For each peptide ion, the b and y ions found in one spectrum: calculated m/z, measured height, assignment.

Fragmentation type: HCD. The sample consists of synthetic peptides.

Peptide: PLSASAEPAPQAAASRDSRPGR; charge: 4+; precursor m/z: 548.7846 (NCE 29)
175.119 4 y_1
211.144 45 b_2
286.667 91 y_5^2
298.176 14 b_3
329.193 2 y_3
369.213 6 b_4
456.245 8 b_5
456.908 38 y_13^3
480.587 3 y_14^3
501.265 3 y_9^2
512.938 57 y_15^3
555.952 13 y_16^3
572.302 7 y_11^2
579.631 16 y_17^3
608.642 41 y_18^3
632.321 26 y_19^3
654.333 7 b_20^3
656.325 31 b_7
661.331 100 y_20^3
684.858 42 y_13^2
699.026 21 y_21^3
720.377 7 y_14^2
768.903 100 y_15^2
810.902 16 b_17^2
824.415 8 b_9
833.424 11 y_16^2
868.943 7 y_17^2
912.459 10 y_18^2

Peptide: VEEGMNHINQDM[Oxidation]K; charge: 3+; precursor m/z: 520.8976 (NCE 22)
229.118 31 b_2
294.148 6 y_2
358.161 3 b_3
399.166 1 b_7^2
409.175 1 y_3
451.213 1 y_7^2
508.235 3 y_8^2
573.755 2 y_9^2
602.266 19 y_10^2
634.272 3 b_11^2
651.277 3 y_5
666.787 100 y_11^2
731.308 34 y_12^2
764.361 1 y_6
797.325 1 b_7
901.420 1 y_7
910.409 1 b_8

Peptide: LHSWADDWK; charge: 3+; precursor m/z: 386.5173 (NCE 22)
147.113 25 y_1
251.150 24 b_2
262.634 7 b_4^2
282.127 9 y_4^2
298.153 8 b_5^2
333.192 51 y_2
338.182 10 b_3
448.219 28 y_3
524.262 17 b_4
563.246 100 y_4
595.299 13 b_5
634.283 16 y_5

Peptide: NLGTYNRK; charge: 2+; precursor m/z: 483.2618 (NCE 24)
147.113 7 y_1
228.134 37 b_2
285.156 4 b_3
303.214 1 y_2
341.188 2 y_5^2
369.698 26 y_6^2
386.203 4 b_4
417.257 3 y_3
426.240 26 y_7^2
580.320 11 y_4
681.368 9 y_5
738.389 100 y_6

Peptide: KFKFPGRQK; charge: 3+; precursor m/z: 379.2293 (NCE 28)
147.113 5 y_1
276.171 29 b_2
293.177 26 y_5^2
366.711 12 y_6^2
404.266 3 b_3
430.759 16 y_7^2
431.258 10 b_7^2
488.294 21 y_4
495.288 4 b_8^2
504.293 50 y_8^2
551.334 2 b_4
585.347 100 y_5
732.415 55 y_6
860.510 1 y_7

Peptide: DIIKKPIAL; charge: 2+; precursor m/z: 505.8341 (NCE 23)
132.102 37 y_1
203.139 41 y_2
229.118 83 b_2
342.202 19 b_3
391.779 100 y_7^2
404.768 3 b_7^2
413.276 20 y_4
440.287 65 b_8^2
448.321 29 y_8^2
541.371 37 y_5
598.392 13 b_5
669.466 77 y_6
782.550 87 y_7
808.529 30 b_7

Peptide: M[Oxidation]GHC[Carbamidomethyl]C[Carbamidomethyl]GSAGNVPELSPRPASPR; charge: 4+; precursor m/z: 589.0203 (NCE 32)
175.119 3 y_1
402.891 11 y_11^3
403.623 2 b_7^2
434.243 1 y_8^2
439.141 2 b_8^2
467.652 1 b_9^2
490.785 11 y_9^2
502.154 2 b_4
524.673 4 b_10^2
527.294 2 y_5
555.307 8 y_10^2
574.208 2 b_11^2
603.833 100 y_11^2
653.367 5 y_12^2
710.389 5 y_13^2
738.900 12 y_14^2
774.418 4 y_15^2
806.238 3 b_7
934.296 4 b_9
1048.339 6 b_10